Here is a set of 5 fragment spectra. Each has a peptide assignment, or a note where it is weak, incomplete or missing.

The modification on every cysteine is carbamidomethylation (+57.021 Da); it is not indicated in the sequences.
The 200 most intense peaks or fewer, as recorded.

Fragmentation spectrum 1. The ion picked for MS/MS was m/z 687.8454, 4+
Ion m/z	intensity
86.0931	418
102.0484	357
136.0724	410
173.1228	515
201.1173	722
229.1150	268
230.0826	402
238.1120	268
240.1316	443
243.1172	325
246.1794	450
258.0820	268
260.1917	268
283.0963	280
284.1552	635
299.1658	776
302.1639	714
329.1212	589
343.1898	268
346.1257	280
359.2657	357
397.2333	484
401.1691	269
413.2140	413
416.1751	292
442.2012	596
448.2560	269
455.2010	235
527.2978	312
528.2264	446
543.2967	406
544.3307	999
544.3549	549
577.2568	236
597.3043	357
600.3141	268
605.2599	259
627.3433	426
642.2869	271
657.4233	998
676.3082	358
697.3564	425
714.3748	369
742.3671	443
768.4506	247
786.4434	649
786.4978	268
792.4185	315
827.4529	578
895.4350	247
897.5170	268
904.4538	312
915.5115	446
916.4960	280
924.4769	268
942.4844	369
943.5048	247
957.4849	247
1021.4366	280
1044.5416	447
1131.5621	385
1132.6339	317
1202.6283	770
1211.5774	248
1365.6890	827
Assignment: TVTLQGNLDPCALYASEEEIGQLVK (confidence 0.90)
Chemical formula: C119H194N30O42S
Bonds covered: 13 of 24
Taxon: Homo sapiens
Peak identities: y2 +VK 246.1794 | y3 +L 359.2657 | y5 +GQ 544.3549 | y6 +I 657.4233 | y8 +EE 915.5115 | y9 +E 1044.5416 | y10 +S 1131.5621 | y11 +A 1202.6283 | y12 +Y 1365.6890 | b3 +TVT 302.1639 | b7 714.3748 | b8 +L 827.4529 | b9 +D 942.4844 | y7-H2O 768.4506 | y8-H2O 897.5170 | y16-NH3++ 895.4350 | b3-H2O 284.1552 | b7-NH3 697.3564 | b9-H2O 924.4769 | internal SEE 346.1257 | internal LQGN 413.2140 | internal PCALYA 676.3082 | Imm-L/I 86.0931 | Imm-Y 136.0724

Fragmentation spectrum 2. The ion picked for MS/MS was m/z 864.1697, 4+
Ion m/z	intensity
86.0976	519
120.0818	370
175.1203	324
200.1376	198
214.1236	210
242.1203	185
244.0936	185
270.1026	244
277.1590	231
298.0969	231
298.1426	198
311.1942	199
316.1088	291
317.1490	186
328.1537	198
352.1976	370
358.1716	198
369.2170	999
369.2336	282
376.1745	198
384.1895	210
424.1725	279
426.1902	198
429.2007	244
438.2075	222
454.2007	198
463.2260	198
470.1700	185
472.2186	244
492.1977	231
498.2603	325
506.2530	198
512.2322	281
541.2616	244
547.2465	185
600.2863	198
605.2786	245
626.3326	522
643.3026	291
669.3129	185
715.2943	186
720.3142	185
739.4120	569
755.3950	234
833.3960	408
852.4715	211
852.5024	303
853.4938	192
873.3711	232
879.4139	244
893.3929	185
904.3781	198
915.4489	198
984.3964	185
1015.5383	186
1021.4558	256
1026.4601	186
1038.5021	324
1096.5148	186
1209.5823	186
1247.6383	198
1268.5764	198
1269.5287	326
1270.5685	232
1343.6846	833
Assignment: EDAITQQNTIQNEAVNLLDPGSSYLLQEPPR (confidence 0.90)
Chemical formula: C148H237N41O54
Bonds covered: 9 of 30
Taxon: Homo sapiens
Peak identities: y1 +R 175.1203 | y4 +EPP 498.2603 | y5 +Q 626.3326 | y6 +L 739.4120 | y7 +L 852.5024 | y8 +Y 1015.5383 | y12 1343.6846 | b3 +EDA 316.1088 | b4 +I 429.2007 | y3-NH3 352.1976 | b5-H2O 512.2322 | b10-H2O 1096.5148 | internal TQQ 358.1716 | internal TQQN 472.2186 | Imm-L/I 86.0976

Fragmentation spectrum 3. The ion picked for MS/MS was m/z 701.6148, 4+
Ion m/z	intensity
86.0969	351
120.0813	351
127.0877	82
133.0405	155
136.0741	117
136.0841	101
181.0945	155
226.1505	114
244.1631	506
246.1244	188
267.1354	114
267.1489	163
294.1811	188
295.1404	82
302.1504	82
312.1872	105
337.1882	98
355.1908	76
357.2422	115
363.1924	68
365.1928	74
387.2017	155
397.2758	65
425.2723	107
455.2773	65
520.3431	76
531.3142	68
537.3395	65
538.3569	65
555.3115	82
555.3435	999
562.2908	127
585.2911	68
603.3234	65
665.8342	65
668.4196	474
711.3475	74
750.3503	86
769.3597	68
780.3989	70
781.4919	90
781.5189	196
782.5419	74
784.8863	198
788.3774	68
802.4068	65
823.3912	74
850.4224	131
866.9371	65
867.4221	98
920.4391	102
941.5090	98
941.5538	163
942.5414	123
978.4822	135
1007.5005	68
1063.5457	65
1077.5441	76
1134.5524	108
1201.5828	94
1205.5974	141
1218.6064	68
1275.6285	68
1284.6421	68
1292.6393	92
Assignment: FFGPLSSNTLHQVASYLCLLPTLPK (confidence 0.90)
Chemical formula: C131H203N31O35S
Bonds covered: 10 of 24
Taxon: Homo sapiens
Peak identities: y2 +PK 244.1631 | y3 +L 357.2422 | y5 +PT 555.3435 | y6 +L 668.4196 | y7 +L 781.5189 | y8 +C 941.5538 | b2 +FF 295.1404 | b5 +GPL 562.2908 | b8 +SSN 850.4224 | b11 +TLH 1201.5828 | y2-H2O 226.1505 | y5-H2O 537.3395 | b15-H2O++ 784.8863 | a2 267.1489 | internal LPT 312.1872 | internal LCL 387.2017 | internal LLPT 425.2723 | Imm-L/I 86.0969 | Imm-F 120.0813 | Imm-C(cam) 133.0405 | Imm-Y 136.0741

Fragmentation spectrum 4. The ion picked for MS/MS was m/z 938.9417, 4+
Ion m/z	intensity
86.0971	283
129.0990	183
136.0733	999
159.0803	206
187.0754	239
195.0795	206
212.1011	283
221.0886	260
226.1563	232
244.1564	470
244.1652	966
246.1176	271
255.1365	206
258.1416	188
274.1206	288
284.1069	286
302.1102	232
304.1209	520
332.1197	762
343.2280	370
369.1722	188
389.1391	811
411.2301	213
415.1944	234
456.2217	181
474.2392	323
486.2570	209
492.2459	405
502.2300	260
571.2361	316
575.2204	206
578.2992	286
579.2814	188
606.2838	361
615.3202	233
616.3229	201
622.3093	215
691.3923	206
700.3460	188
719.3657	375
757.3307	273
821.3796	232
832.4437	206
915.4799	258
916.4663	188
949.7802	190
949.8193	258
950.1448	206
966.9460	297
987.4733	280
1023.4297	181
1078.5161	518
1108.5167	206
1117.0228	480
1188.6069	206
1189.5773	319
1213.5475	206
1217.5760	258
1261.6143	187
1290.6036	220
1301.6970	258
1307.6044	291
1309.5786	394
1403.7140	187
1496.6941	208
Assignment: EGYGLSWNPNLSGHLLSASDDHTICLWDISAVPK (confidence 0.90)
Chemical formula: C167H250N44O53S
Bonds covered: 9 of 33
Taxon: Homo sapiens
Peak identities: y2 +PK 244.1652 | y3 +V 343.2280 | y8 915.4799 | y10 +CL 1188.6069 | y11 +I 1301.6970 | y21++ 1189.5773 | y23++ +SG 1261.6143 | y27+++ 987.4733 | y29+++ +SW 1078.5161 | b3-H2O 332.1197 | b4-H2O 389.1391 | b5-H2O 502.2300 | b11-H2O 1213.5475 | b23-H2O++ 1217.5760 | internal GLS 258.1416 | internal LWD 415.1944 | internal CLWD 575.2204 | Imm-L/I 86.0971 | Imm-Y 136.0733

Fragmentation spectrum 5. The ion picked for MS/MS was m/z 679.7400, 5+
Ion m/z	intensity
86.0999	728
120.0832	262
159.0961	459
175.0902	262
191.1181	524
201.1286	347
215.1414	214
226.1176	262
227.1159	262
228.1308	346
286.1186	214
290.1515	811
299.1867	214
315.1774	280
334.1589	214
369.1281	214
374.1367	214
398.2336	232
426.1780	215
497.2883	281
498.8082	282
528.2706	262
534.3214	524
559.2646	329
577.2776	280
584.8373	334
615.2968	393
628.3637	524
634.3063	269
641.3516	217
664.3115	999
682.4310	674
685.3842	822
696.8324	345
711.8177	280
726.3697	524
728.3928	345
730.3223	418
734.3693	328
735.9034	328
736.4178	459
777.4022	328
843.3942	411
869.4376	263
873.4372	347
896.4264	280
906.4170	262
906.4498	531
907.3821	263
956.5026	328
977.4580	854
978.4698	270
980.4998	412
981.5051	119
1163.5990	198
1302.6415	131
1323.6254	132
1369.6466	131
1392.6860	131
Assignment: AFAM[+15.9949]IIDKLEEDINSSMTNSTAASRPPVTLR (confidence 0.65); alternatively AFAMIIDKLEEDINSSM[+15.9949]TNSTAASRPPVTLR (confidence 0.25)
The doubt is over which residue is modified.
Taxon: Homo sapiens
Peak identities under the best match: y6 682.4310 | y9++ +ASR 498.8082 | y10++ +A 534.3214 | y11++ +T 584.8373 | y12++ +S 628.3637 | y13++ +N 685.3842 | y14++ +T 735.9034 | b3 +AFA 290.1515 | b12 1392.6860 | b12++ 696.8324 | a2 191.1181 | internal ASR 315.1774 | Imm-F 120.0832

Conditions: The sample was prepared from Homo sapiens. Tryptic digest of 4 µg cell lysate injected directly onto a 2 m, 100 µm i.d. monolithic silica C18 capillary column; 8 h gradient at 500 nL/min; TripleTOF 5600. Peptides were generated by digestion with trypsin. Source instrument: TripleTOF 5600.